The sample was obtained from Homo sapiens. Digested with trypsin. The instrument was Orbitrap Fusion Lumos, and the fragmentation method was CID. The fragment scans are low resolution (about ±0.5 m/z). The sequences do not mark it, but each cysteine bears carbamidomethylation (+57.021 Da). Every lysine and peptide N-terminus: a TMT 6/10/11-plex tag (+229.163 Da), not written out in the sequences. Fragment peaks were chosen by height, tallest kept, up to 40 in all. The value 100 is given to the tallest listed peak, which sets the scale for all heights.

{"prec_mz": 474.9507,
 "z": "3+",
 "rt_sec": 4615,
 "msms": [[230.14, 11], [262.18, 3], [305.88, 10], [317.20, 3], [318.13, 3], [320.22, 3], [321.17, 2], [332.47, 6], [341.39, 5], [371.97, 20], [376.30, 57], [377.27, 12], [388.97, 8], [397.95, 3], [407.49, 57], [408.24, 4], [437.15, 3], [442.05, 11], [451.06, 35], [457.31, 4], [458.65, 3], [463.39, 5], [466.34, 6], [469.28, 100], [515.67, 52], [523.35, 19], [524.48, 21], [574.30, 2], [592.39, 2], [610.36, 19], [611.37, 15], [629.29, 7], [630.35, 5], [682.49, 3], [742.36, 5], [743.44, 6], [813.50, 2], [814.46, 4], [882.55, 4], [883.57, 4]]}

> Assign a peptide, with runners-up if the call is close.
AQAELASFK
Assignment confidence: 99%

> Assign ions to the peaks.
262.18 (y2 2+) | 305.88 (y3 2+) | 341.39 (y4 2+) | 371.97 (b5 2+) | 376.30 (y1) | 377.27 (y1 13C) | 397.95 (y5 2+) | 407.49 (b6 2+) | 451.06 (b7 2+) | 469.28 (parent-H2O 3+) | 523.35 (y2) | 524.48 (b8 2+) | 592.39 (y3-H2O) | 610.36 (y3) | 629.29 (b4) | 742.36 (b5) | 813.50 (b6) | 882.55 (b7-H2O)

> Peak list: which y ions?
y1, y2, y3, y4 and y5.

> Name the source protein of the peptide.
Golgin subfamily B member 1 (GOLGB1, Q14789), residues 2073 to 2081.

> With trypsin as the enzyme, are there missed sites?
No.

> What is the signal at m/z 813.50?
That peak, m/z 813.50, is b6: the first 6 residues (AQAELA), charge 1+.